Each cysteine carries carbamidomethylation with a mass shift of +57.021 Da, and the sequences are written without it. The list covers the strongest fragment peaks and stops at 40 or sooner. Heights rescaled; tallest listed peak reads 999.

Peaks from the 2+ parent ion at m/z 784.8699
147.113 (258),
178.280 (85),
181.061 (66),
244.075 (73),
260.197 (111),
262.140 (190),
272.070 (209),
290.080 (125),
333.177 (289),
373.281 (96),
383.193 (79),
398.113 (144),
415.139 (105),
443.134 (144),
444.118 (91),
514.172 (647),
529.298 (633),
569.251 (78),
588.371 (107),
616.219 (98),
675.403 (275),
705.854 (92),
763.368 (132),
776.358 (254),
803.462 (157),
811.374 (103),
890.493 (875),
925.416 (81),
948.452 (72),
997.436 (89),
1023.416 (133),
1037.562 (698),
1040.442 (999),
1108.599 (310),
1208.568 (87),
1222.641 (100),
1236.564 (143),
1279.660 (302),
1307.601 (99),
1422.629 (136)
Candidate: ECGNAFSQSSQLIK
Confidence: firm
PTMs: only the fixed ones; Monoisotopic mass: 1567.7301 Da; Precursor mass error: -3.1 ppm; Matched intensity: 56%; Backbone bonds with an ion: 11 of 13; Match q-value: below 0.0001
Fragment matches: 890.493 y(8); 1037.562 y(9); 514.172 b(5)-H2O; 1108.599 y(10); 1279.660 y(12); 675.403 y(6); 147.113 y(1); 776.358 precursor-NH3++; 272.070 b(2)-H2O; 803.462 y(7); 443.134 b(4)-H2O; 1422.629 b(13); 290.080 b(2); 260.197 y(2); 588.371 y(5); 1222.641 y(11); 373.281 y(3); 444.118 b(4)-NH3

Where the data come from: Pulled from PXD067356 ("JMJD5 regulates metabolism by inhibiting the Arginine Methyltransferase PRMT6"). Species listed for the study: Homo sapiens and Mus musculus. Sample details: genotype: JMJD5 catalytically dead mutant. The peptides come from proteins digested with trypsin. Acquired on Orbitrap Fusion Lumos with HCD.